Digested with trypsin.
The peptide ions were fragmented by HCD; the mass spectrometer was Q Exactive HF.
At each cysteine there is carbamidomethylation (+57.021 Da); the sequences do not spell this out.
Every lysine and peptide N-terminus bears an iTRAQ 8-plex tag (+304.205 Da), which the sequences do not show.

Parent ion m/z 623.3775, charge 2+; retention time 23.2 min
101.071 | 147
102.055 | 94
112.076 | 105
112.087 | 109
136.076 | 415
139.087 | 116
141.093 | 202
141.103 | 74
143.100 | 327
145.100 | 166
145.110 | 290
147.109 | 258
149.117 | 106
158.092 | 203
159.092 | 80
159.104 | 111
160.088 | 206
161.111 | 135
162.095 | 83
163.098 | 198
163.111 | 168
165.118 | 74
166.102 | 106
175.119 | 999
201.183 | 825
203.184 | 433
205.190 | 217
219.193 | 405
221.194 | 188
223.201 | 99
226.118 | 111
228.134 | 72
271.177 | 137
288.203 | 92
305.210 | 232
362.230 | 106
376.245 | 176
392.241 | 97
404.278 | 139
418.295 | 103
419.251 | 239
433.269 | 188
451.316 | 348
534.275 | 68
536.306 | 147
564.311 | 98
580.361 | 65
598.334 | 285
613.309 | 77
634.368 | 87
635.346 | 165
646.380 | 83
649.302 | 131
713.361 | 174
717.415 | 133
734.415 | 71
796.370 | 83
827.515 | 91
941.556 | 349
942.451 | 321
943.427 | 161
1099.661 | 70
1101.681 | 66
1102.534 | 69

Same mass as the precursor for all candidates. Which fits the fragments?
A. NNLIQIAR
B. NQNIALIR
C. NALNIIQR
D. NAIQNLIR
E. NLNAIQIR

Chosen: E (NLNAIQIR). Looking at matched b and y ions, we get 4 for A, 4 for B, 4 for C, 4 for D and 6 for E.

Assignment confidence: 99%
Identified fragments:
m/z 175.119: y1
m/z 288.203: y2
m/z 827.515: y7
m/z 419.251: b1
m/z 646.380: b3
m/z 717.415: b4
m/z 158.092: y1-NH3
m/z 271.177: y2-NH3
m/z 101.071: imm. Q
m/z 112.087: imm. R-NH3
m/z 305.210: tag ion